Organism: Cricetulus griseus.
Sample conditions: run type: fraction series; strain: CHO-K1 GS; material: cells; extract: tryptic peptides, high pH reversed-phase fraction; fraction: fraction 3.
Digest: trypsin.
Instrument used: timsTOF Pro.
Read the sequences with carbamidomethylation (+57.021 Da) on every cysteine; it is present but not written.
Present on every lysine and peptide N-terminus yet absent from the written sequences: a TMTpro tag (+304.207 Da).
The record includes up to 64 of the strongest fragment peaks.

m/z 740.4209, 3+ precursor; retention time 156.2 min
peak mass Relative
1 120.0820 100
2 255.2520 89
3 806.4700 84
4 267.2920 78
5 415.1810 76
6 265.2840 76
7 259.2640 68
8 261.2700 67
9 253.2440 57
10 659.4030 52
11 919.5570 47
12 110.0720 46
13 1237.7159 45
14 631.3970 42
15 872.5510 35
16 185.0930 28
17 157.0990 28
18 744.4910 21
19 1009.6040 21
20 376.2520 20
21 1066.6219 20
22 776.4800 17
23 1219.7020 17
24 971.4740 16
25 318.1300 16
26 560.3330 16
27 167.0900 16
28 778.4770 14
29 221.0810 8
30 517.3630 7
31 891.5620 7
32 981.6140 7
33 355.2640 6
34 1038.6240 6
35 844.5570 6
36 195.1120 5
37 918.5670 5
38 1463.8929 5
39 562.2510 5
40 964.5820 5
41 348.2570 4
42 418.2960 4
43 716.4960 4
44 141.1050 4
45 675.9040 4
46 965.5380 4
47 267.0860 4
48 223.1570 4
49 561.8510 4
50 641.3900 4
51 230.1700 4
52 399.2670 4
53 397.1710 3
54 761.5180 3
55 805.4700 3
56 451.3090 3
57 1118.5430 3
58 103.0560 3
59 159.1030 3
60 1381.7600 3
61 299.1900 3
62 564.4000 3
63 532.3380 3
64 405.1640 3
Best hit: unidentified
Neutral mass: 2218.241 Da